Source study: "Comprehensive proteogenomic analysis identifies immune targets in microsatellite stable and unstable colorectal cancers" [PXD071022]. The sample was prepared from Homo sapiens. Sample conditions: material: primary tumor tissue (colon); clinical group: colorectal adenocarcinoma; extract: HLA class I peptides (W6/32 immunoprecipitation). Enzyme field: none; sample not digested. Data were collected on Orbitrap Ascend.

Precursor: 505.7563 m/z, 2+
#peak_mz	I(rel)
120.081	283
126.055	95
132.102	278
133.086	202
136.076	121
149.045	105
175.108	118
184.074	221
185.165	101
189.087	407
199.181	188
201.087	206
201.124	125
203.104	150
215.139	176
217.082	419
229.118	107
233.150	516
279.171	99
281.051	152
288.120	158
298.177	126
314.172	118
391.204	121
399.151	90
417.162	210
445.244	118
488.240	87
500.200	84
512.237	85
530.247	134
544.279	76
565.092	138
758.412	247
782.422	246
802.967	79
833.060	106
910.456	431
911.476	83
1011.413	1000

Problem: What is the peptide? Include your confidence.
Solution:
1. SEAEIFTTL, probability 0.99

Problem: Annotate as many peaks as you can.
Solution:
* 120.081 = Imm-F
* 132.102 = y1
* 189.087 = a2
* 215.139 = y2-18
* 217.082 = b2
* 233.150 = y2
* 288.120 = b3
* 314.172 = AEI internal
* 399.151 = b4-18
* 417.162 = b4
* 512.237 = b5-18
* 530.247 = b5

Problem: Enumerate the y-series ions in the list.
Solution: y1 and y2.